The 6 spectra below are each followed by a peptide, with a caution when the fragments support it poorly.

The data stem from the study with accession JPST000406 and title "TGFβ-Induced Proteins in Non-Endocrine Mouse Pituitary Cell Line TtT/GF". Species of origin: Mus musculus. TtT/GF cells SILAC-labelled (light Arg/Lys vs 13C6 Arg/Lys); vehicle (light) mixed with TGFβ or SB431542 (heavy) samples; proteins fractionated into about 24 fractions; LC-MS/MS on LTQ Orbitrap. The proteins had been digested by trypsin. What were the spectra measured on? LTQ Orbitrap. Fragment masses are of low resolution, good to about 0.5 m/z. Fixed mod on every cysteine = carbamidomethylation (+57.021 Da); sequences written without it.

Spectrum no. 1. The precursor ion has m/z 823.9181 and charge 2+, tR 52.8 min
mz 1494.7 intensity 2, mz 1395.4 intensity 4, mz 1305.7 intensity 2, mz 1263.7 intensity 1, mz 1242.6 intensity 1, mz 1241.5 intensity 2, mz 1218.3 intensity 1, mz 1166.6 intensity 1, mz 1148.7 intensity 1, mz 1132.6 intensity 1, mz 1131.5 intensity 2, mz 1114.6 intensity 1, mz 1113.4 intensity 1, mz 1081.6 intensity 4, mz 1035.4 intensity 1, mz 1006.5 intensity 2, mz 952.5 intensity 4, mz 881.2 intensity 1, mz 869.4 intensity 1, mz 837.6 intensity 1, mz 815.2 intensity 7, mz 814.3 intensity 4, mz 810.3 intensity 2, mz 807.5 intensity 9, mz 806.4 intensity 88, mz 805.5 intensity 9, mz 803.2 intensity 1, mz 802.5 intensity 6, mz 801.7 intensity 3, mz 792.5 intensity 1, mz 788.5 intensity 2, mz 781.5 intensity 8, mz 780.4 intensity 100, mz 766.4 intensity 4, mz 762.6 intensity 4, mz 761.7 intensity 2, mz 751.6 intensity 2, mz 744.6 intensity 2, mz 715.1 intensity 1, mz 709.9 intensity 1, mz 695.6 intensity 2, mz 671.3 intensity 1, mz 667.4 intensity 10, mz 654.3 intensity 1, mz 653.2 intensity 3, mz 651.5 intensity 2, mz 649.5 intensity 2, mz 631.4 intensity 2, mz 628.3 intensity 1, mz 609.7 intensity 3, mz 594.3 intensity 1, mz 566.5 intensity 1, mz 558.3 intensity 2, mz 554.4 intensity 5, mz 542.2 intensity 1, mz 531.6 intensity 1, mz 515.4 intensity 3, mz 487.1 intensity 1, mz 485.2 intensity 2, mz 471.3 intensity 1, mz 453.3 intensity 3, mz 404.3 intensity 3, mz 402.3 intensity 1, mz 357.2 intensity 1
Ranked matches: {"DLLSHEDAATLNDVK(+6.02)": 0.90}
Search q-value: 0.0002
Taxon: Mus musculus
Interpreted peaks: 1081.6 = y10; 609.7 = y11++; 653.2 = y12++; 810.3 = b7; 1395.4 = b13; 667.4 = a6

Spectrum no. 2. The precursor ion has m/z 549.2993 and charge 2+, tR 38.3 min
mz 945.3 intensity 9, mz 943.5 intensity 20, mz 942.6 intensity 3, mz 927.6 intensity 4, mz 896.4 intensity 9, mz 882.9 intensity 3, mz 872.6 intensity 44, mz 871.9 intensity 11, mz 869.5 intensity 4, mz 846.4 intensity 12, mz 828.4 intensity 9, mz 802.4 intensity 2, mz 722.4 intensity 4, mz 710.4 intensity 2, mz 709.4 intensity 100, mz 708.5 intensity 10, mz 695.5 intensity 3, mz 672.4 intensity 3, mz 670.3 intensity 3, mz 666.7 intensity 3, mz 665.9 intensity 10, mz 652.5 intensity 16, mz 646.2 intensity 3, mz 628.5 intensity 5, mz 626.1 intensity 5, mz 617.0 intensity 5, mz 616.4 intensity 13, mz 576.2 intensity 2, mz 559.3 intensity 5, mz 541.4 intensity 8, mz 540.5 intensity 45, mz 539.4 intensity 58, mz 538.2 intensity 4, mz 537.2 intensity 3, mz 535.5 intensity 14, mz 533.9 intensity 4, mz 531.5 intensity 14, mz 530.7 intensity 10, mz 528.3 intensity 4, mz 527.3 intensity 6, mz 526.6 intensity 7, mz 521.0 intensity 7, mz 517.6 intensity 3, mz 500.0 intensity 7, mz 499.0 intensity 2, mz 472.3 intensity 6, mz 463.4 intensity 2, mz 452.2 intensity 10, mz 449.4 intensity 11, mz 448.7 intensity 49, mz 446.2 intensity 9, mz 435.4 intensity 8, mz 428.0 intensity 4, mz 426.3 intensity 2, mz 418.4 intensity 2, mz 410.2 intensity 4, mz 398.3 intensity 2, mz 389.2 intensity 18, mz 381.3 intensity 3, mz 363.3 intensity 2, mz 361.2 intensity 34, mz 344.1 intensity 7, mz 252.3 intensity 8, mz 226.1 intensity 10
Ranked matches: {"GPAYGLSAEVK(+6.02)": 0.99}
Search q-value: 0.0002
Taxon: Mus musculus
Interpreted peaks: 252.3 = y2; 381.3 = y3; 452.2 = y4; 539.4 = y5; 652.5 = y6; 709.4 = y7; 872.6 = y8; 943.5 = y9; 226.1 = b3; 389.2 = b4; 446.2 = b5; 559.3 = b6; 646.2 = b7; 846.4 = b9; 945.3 = b10; 363.3 = y3-H2O; 828.4 = b9-H2O; 927.6 = b10-H2O; 361.2 = a4; 710.4 = y7 M+1

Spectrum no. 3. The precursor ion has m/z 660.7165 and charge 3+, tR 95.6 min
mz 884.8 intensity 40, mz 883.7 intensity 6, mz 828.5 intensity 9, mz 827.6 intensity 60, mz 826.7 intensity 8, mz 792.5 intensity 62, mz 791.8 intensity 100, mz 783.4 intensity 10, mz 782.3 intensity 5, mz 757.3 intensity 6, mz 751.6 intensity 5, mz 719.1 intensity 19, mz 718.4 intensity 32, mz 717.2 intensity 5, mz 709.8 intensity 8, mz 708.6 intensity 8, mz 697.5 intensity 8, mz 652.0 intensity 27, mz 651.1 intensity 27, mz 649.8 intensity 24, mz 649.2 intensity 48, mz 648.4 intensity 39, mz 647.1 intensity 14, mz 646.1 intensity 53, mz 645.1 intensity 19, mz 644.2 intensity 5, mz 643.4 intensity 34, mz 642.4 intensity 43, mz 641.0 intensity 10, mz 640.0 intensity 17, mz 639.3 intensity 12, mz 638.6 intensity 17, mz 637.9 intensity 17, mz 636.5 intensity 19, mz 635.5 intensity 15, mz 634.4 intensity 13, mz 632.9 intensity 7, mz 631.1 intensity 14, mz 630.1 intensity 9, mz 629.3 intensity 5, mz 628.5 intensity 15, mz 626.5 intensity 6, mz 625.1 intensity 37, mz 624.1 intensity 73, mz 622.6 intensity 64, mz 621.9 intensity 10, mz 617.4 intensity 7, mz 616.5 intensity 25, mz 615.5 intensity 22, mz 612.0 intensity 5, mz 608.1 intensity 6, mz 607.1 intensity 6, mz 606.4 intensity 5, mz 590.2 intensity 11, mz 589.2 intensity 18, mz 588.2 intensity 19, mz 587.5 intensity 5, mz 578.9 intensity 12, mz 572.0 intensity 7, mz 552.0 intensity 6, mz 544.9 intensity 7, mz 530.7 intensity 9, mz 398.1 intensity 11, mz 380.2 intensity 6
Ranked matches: {"DPNAFLFDHLLTLK(+6.02)PVK(+6.02)": 0.45, "anything else": 0.55}
Interpreted peaks: 697.5 = y6; 718.4 = y12++; 791.8 = y13++; 827.6 = y14++; 884.8 = y15++; 622.6 = y16+++; 398.1 = b4; 642.4 = b11++; 380.2 = b4-H2O

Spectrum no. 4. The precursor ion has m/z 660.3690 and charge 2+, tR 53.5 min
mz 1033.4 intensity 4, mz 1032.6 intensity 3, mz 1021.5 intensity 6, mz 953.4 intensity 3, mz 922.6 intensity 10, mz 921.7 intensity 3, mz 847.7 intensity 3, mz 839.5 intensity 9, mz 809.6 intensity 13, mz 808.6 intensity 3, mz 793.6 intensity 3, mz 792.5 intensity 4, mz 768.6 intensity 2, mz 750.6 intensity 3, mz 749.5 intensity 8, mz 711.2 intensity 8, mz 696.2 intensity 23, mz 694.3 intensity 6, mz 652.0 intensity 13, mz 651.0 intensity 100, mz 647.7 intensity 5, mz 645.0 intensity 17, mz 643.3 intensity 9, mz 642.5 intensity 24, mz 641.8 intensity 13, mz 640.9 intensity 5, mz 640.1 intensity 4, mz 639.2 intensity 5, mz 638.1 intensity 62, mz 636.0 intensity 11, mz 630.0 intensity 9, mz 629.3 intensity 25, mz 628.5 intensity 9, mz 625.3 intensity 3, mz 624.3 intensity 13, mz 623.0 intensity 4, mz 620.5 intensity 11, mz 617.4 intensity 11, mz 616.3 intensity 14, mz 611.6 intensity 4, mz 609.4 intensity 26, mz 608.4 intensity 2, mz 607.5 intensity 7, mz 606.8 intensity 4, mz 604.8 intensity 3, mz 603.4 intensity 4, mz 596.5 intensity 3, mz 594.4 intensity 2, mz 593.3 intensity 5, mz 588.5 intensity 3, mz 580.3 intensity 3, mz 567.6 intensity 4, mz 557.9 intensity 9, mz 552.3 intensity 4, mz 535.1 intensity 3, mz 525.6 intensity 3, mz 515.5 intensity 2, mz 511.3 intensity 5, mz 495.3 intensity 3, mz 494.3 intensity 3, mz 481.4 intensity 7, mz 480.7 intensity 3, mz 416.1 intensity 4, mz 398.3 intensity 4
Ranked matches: {"ANLVLLSGANEGR(+6.02)": 0.99}
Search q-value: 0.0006
Taxon: Mus musculus
Interpreted peaks: 481.4 = y4; 552.3 = y5; 609.4 = y6; 696.2 = y7; 809.6 = y8; 922.6 = y9; 1021.5 = y10; 398.3 = b4; 624.3 = b6; 711.2 = b7; 768.6 = b8; 839.5 = b9; 792.5 = y8-NH3; 494.3 = b5-NH3; 607.5 = b6-NH3; 651.0 = precursor-H2O++; 608.4 = b6-NH3 M+1; 625.3 = b6 M+1

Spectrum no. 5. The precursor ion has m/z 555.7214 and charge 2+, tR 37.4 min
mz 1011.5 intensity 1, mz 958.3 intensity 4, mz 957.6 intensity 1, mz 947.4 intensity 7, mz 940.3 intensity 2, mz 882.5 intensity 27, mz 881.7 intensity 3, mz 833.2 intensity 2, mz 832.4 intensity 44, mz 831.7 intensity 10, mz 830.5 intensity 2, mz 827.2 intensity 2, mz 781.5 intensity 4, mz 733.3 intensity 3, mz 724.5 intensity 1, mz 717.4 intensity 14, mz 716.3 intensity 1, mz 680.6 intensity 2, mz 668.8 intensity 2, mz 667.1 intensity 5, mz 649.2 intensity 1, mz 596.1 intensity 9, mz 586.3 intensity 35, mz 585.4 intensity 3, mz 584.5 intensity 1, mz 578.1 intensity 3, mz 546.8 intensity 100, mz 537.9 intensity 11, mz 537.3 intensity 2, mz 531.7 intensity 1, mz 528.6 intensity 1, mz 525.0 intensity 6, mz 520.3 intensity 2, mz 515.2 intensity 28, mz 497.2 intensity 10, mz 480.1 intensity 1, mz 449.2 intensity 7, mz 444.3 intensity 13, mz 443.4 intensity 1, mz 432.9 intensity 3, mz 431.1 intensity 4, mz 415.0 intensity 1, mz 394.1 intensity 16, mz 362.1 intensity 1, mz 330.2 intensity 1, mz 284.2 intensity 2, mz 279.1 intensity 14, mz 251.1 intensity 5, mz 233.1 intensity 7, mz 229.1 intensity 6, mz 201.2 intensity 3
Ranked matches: {"YDDMAACMK(+6.02)": 0.99}
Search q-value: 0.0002
Interpreted peaks: 284.2 = y2; 444.3 = y3; 515.2 = y4; 586.3 = y5; 717.4 = y6; 832.4 = y7; 947.4 = y8; 279.1 = b2; 394.1 = b3; 525.0 = b4; 596.1 = b5; 667.1 = b6; 958.3 = b8; 649.2 = b6-H2O; 940.3 = b8-H2O; 251.1 = a2; 497.2 = a4 or y4-H2O; 546.8 = precursor-H2O++; 833.2 = y7 M+1

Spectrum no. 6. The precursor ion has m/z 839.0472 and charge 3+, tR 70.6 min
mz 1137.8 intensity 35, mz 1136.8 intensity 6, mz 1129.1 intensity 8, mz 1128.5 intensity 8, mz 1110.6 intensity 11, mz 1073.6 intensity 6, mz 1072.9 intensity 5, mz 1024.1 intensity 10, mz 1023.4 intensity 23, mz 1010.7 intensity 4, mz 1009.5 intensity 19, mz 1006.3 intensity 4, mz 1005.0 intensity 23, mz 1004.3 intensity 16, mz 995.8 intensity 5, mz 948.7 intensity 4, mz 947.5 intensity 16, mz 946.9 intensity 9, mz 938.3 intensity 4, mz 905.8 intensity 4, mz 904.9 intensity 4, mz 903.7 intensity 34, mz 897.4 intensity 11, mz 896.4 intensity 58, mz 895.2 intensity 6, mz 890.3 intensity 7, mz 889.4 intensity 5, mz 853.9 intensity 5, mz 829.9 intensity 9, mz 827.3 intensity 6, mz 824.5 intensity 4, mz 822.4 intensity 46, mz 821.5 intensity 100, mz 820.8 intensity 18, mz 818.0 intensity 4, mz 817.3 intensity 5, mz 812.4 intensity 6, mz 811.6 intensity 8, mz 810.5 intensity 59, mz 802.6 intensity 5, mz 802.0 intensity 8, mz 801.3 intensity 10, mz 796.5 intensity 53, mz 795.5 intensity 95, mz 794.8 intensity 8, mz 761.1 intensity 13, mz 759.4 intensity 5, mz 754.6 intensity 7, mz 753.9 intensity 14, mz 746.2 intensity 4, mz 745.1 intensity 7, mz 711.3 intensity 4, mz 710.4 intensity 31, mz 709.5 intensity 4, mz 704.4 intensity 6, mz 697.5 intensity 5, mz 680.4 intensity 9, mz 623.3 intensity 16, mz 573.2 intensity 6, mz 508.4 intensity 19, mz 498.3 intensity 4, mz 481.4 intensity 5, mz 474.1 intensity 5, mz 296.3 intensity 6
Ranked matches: {"LQEVPHEGPMCDLLWSDPDDR(+6.02)": 0.99}
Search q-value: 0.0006
Interpreted peaks: 296.3 = y2; 508.4 = y4; 623.3 = y5; 710.4 = y6; 896.4 = y7; 1009.5 = y8; 1023.4 = y17++; 1137.8 = y19++; 704.4 = b6; 697.5 = b12++; 753.9 = b13++; 810.5 = b14++; 903.7 = b15++; 946.9 = b16++; 1110.6 = b19++; 711.3 = y6 M+1; 897.4 = y7 M+1; 1010.7 = y8 M+1